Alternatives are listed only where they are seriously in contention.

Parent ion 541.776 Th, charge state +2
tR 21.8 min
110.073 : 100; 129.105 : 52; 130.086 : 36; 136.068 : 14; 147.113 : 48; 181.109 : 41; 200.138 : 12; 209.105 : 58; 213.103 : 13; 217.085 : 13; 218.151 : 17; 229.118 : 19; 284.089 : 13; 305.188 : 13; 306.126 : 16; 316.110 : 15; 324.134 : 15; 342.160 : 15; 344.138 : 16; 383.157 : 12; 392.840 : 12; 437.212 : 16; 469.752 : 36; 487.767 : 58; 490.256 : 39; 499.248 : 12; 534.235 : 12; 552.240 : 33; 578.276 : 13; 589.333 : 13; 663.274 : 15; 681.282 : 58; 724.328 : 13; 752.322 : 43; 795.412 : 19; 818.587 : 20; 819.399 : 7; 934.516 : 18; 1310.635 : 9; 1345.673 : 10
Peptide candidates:
1. HADLDEAIAK: 0.99
Mods: none | Molecular formula: C46H75N13O17 | Explained intensity: 56% | Bond coverage: 8 of 9 | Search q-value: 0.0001 | Protein: IMP dehydrogenase/GMP reductase (Cgl0604, Q8NSR4) | Residues: 86-95 | Taxon: Corynebacterium glutamicum | Neutral mass: 1081.537 Da | Stretches of unproven order: H1-A2
Fragment assignments: 110.073 is H immonium, 130.086 is y1-NH3, 147.113 is y1, 181.109 is a2, 200.138 is y2-H2O, 209.105 is b2, 218.151 is y2, 229.118 is DL internal, 306.126 is b3-H2O, 324.134 is b3, 437.212 is b4, 534.235 is b5-H2O, 552.240 is b5, 663.274 is b6-H2O, 681.282 is b6, 724.328 is a7, 752.322 is b7

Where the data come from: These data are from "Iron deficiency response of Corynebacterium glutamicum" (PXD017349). The origin of the sample is Corynebacterium glutamicum ATCC 13032. Experimental condition: strain: ATCC 13032; genotype: wild type; material: cells; medium: glucose minimal medium; time: late exponential phase; treatment: regular iron; dose: 36 µM iron. The digesting enzyme was trypsin. These spectra were measured on TripleTOF 6600.